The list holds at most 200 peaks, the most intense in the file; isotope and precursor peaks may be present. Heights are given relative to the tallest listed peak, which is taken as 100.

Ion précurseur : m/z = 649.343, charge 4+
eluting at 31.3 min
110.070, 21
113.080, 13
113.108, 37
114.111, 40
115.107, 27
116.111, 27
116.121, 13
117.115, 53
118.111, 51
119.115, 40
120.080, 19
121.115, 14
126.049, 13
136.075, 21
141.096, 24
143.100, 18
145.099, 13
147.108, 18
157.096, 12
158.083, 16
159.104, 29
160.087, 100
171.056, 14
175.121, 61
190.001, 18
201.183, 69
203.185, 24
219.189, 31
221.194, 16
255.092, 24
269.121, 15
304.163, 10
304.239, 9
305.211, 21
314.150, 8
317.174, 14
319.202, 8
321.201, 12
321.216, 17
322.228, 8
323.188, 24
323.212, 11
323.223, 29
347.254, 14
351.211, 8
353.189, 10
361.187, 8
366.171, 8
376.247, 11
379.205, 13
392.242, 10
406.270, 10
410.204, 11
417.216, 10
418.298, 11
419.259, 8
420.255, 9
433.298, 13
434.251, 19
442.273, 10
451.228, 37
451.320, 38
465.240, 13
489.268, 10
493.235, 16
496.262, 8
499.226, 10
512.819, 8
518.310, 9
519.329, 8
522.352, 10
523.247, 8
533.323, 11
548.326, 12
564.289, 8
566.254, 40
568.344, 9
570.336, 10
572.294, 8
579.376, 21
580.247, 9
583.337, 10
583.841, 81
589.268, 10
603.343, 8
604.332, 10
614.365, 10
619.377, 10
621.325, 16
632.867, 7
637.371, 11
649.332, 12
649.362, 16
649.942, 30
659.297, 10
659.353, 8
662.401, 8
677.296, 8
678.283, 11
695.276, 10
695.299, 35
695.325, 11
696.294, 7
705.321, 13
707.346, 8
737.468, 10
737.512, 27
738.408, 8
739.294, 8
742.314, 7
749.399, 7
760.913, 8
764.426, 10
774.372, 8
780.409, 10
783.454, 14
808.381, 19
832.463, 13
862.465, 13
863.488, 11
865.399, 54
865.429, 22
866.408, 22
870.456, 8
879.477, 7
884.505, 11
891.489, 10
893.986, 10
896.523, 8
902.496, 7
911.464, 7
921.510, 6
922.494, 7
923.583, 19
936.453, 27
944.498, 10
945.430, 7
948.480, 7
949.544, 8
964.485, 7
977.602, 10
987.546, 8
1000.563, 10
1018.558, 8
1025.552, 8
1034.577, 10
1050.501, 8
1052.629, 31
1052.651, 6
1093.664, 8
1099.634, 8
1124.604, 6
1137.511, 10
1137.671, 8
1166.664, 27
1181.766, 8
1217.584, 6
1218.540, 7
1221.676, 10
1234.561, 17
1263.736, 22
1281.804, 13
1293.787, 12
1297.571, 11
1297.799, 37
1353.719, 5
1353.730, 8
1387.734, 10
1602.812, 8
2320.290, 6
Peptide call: (itraq8)-K(itraq8)WENPPPSNAGLEDFER (confident)
Modified residues: an iTRAQ 8-plex tag on the N-terminus and an iTRAQ 8-plex tag on K1 | Chemical formula: C102[13C]14H176N30[15N]2O35 | Theoretical neutral mass: 2593.3386 Da | From protein: cAMP-dependent protein kinase catalytic subunit beta (Prkacb, P68181) | Location: 30-46 | Taxon: Mus musculus | Precursor neutral mass: 2593.343 Da | Order not shown by the fragments: none
Fragment assignments:
mz,ion
583.841,b4++
175.121,y1
865.399,y7
117.115,reporter
118.111,reporter
566.254,y4
114.111,reporter
119.115,reporter
451.228,y3
113.108,reporter
695.299,y5
1052.629,b3
115.107,reporter
116.111,reporter
737.512,b1
1166.664,b4
936.453,y8
1263.736,b5
866.408,y7 isotope
305.211,whole tag
808.381,y6
923.583,b2
1234.561,y11
493.235,int(PPPSN)
121.115,reporter
116.121,reporter
678.283,y5-NH3
1137.511,y10
304.163,y2
764.426,b8-NH3++
893.986,b11++
518.310,b3-NH3++
677.296,y5-H2O
1050.501,y9

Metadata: Source species: Mus musculus. The peptides come from proteins digested with trypsin. MS used: TripleTOF 5600.